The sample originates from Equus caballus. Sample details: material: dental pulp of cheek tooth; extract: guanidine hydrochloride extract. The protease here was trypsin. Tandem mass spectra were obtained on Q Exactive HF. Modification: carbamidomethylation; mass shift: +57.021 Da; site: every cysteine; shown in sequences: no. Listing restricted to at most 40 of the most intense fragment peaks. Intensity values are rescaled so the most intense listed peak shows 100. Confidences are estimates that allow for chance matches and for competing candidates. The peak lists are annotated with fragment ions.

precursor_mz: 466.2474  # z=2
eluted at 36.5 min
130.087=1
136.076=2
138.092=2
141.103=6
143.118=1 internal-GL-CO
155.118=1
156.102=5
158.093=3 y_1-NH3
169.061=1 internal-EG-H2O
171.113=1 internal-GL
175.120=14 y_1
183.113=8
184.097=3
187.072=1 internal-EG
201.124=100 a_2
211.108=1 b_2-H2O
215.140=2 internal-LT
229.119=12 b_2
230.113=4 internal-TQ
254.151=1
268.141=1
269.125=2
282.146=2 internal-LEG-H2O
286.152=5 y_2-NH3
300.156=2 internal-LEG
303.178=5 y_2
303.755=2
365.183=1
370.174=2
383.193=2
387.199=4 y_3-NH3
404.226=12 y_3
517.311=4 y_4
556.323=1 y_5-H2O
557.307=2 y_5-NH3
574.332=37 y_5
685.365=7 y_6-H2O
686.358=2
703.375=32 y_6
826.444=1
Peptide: DLEGLTQR 0.99
Modified residues: none
Intensity explained: 85%
Cleavages seen: 6 of 7
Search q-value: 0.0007
Protein match: Myosin-9 (MYH9, F6X485)
Position in protein: 1414-1421
Observed mass: 930.480 Da
Residues the ladder does not order: D1-L2